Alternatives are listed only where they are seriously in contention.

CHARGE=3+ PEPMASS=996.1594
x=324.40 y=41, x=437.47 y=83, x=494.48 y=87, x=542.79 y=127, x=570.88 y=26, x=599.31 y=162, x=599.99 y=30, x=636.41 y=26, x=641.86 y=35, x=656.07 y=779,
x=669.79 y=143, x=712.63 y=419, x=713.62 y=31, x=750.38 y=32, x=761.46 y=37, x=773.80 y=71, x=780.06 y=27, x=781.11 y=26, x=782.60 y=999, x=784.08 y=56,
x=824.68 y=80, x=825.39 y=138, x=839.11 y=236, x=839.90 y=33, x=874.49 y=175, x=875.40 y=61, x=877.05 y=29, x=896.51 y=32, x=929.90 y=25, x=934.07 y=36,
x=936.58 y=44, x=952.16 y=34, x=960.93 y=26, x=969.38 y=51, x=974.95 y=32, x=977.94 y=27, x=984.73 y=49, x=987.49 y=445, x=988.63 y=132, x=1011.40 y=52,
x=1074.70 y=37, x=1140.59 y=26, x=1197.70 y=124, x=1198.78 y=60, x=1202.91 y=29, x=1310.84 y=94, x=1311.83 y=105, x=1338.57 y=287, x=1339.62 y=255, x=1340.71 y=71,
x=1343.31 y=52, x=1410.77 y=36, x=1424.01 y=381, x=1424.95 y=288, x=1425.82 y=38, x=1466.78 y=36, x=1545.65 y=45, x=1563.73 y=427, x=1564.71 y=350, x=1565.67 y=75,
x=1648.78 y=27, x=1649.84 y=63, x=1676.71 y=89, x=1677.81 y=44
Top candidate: (+229.16)-LNEC(+57.02)GALPLILPGAPTEGDGM(+15.99)SNMQR (weak, 45%); alternatively (+229.16)-LNEC(+57.02)GALPLILPGAPTEGDGMSNM(+15.99)QR (weak, 45%)
The fragments leave the site open.
Peak annotations, assuming the first: {"b(7)^2": 494.48, "b(8)^2": 542.79, "y(10)^2": 570.88, "b(9)^2": 599.31, "b(10)^2": 656.07, "y(12)^2": 669.79, "b(11)^2": 712.63, "y(15)^2 or y(6)": 782.60, "b(14)^2": 825.39, "y(16)^2": 839.11, "b(6)": 874.49, "b(6)+i": 875.40, "y(18)^2": 952.16, "b(7)": 987.49, "y(9)": 1011.40, "b(19)^2": 1074.70, "y(10)": 1140.59, "b(9)": 1197.70, "b(9)+i": 1198.78, "b(10)": 1310.84, "y(12)": 1338.57, "y(12)+i": 1339.62, "b(11)": 1424.01, "b(11)+i": 1424.95, "y(14)": 1466.78, "y(15)-18": 1545.65, "y(15)": 1563.73, "y(15)+i": 1564.71, "b(14)": 1648.78, "y(16)": 1676.71, "y(16)+i": 1677.81}

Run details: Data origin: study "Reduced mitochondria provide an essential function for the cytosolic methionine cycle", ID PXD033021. The sample was obtained from Paratrimastix pyriformis. Enzyme: trypsin. Setup: Orbitrap Fusion, CID. Fragment tolerance: 0.5 m/z.